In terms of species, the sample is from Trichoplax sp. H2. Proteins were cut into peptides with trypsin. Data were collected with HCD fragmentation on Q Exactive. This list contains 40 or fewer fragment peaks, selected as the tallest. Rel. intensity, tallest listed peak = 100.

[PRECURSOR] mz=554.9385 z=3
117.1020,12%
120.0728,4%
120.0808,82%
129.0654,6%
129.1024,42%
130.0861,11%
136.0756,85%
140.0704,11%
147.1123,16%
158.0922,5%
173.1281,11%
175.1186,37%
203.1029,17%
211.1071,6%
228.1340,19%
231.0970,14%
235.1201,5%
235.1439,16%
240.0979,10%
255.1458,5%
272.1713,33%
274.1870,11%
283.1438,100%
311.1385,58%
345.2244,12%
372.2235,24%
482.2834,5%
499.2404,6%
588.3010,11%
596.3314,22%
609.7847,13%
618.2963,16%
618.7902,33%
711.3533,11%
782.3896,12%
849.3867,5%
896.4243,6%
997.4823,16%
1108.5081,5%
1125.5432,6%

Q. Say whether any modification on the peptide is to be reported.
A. No, nothing to report.

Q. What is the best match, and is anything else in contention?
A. FYVQQTNADNHAVR
ID confidence: confident, 99%

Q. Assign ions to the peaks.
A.
- immonium F, 120.0808
- immonium Y, 136.0756
- y1-17, 158.0922
- y1, 175.1186
- VQ internal, 228.1340
- y2, 274.1870
- a2, 283.1438
- b2, 311.1385
- y3, 345.2244
- y4, 482.2834
- y9^2, 499.2404
- y5, 596.3314
- y11-18^2, 618.2963
- y11-17^2, 618.7902
- y6, 711.3533
- y7, 782.3896
- y8, 896.4243
- y9, 997.4823
- y10-17, 1108.5081
- y10, 1125.5432

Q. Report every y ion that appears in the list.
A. y1, y2, y3, y4, y5, y6, y7, y8, y9 and y10.

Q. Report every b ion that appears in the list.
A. b2.

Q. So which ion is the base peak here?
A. The annotation at m/z 283.1438 is a2, which stands for the first 2 residues (FY), charge 1+, minus CO.

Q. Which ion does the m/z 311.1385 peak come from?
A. The signal at m/z 311.1385 corresponds to b2, namely the first 2 residues (FY), charge 1+.